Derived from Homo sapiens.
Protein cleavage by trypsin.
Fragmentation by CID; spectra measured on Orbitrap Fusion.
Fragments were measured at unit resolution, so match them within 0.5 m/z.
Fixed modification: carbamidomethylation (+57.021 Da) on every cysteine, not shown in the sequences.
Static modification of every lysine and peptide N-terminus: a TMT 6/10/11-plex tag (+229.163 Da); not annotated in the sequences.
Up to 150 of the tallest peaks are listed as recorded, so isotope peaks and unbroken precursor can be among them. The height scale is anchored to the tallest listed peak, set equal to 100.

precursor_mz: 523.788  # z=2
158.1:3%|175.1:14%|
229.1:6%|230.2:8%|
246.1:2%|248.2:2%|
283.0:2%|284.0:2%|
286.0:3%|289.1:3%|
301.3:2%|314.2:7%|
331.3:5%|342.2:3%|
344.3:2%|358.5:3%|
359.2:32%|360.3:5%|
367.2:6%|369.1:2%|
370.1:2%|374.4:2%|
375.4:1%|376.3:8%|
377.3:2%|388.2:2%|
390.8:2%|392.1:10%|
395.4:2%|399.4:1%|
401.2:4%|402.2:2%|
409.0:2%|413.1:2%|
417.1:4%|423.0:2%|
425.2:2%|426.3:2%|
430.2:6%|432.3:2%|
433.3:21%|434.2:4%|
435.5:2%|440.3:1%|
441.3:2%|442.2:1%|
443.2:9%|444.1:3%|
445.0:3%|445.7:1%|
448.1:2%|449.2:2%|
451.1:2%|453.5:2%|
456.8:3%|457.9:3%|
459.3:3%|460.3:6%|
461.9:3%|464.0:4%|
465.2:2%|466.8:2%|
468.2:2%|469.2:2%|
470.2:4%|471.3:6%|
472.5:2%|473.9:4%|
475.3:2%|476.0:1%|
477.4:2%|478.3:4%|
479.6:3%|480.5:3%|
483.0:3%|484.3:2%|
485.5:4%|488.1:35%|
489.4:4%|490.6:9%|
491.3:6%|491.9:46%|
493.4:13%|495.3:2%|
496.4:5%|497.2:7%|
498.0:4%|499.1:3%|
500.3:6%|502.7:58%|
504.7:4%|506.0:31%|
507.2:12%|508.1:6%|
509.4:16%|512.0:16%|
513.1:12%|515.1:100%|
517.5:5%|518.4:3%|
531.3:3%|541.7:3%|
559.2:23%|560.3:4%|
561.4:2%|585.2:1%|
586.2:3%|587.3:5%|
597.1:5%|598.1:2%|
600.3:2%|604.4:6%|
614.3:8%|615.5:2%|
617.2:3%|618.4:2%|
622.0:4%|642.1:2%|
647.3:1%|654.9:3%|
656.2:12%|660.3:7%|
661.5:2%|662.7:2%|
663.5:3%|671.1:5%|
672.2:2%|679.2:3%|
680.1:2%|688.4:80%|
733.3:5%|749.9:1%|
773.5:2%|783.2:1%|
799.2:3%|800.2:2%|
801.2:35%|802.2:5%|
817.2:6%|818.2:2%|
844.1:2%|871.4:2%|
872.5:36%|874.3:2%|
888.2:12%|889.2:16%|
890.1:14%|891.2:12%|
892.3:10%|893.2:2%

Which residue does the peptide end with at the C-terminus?
Arginine, i.e. R.

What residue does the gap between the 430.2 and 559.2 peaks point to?
gap=129.0; residue=glutamate (E); residue mass=129.0

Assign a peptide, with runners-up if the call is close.
EAEELAR
Assignment confidence: 85%
Not ruled out: EAEEIAR - 10%

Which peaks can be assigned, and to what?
{"158.1": "y1-NH3", "175.1": "y1", "229.1": "y2-NH3", "331.3": "a1", "342.2": "y3-NH3", "359.2": "y3 or b1", "430.2": "b2", "471.3": "y4-NH3", "488.1": "y4", "515.1": "prec-H2O++", "531.3": "a3", "559.2": "b3", "560.3": "b3 13C", "688.4": "y6", "872.5": "b6"}

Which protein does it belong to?
STAM-binding protein (STAMBP, O95630), residues 128 to 134 (shared; other genes: 1).

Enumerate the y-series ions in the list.
y1, y4 and y6.

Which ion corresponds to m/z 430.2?
Ion b2 is the peak at m/z 430.2: the first 2 residues (EA), charge 1+.

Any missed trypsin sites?
None present.